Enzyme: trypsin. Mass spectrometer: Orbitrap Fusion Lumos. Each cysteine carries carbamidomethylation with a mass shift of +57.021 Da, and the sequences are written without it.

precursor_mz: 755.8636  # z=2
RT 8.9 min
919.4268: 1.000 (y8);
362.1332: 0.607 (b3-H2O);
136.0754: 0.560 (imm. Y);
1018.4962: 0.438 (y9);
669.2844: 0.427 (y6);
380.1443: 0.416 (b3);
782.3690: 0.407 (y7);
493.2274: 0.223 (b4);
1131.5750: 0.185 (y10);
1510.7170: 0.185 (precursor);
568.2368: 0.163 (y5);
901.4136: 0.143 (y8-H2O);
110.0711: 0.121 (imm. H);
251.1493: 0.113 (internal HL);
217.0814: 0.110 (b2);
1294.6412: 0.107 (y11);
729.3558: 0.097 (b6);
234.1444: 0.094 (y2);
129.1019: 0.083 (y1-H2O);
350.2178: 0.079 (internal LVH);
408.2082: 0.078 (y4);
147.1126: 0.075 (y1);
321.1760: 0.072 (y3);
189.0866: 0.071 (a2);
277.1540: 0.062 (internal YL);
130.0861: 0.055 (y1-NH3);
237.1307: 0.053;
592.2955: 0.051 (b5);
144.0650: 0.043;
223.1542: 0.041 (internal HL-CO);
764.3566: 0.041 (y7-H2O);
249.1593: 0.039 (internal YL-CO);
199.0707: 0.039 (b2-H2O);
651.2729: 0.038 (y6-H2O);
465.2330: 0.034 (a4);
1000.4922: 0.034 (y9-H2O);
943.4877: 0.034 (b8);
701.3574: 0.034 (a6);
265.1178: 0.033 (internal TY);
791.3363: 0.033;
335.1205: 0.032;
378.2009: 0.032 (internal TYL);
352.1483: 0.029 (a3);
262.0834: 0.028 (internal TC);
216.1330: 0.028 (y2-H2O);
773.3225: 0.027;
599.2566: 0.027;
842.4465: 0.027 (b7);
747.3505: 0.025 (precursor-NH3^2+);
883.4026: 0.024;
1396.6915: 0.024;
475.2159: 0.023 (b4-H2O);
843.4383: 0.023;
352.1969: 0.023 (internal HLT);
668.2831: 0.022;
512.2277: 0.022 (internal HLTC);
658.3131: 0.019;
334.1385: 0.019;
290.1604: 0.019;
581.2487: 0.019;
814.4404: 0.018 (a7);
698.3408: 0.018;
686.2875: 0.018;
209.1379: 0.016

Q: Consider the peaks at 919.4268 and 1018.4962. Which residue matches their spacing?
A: Spacing 99.0694 -> valine (V), residue mass 99.0684.

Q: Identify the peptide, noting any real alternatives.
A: {"DTYLVHLTCSSSK": "99%"}